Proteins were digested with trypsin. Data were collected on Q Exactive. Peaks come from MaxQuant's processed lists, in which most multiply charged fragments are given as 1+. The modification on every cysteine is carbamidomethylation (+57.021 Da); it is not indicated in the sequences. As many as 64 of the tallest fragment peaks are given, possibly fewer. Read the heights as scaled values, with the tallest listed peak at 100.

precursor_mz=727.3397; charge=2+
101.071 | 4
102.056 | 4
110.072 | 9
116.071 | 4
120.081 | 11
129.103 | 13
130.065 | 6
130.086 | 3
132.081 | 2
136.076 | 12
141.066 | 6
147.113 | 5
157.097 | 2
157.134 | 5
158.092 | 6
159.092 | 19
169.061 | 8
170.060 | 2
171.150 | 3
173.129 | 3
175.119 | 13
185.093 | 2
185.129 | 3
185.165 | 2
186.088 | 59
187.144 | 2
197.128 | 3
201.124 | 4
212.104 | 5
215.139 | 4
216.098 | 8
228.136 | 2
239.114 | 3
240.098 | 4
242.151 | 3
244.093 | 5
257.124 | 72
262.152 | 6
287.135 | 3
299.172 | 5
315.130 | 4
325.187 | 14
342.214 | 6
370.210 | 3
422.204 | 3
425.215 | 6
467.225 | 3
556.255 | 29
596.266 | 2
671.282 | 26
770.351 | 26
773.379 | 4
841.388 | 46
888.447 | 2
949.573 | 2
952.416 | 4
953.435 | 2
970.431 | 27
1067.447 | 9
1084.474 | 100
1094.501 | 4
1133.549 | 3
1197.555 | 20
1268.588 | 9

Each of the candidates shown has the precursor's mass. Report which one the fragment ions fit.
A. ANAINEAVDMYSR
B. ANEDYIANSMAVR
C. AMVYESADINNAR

A, i.e. ANAINEAVDMYSR.

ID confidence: 99%
Peaks accounted for: 1084.474 is y9 | 257.124 is b3 | 186.088 is b2 | 841.388 is y7 | 556.255 is y4 | 970.431 is y8 | 770.351 is y6 | 671.282 is y5 | 1197.555 is y10 | 175.119 is y1 | 136.076 is imm(Y) | 1067.447 is y9-NH3 | 1268.588 is y11 | 169.061 is b2-NH3 | 216.098 is internal NE-CO | 425.215 is y3 | 342.214 is a4 | 158.092 is a2 | 262.152 is y2 | 157.134 is internal AI-CO | 244.093 is internal NE | 299.172 is internal NAI | 315.130 is internal NEA | 240.098 is b3-NH3 | 952.416 is y8-H2O | 102.056 is imm(E) | 239.114 is b3-H2O | 185.129 is internal AI | 370.210 is b4 | 467.225 is b5-NH3 | 596.266 is b6-NH3 | 228.136 is internal IN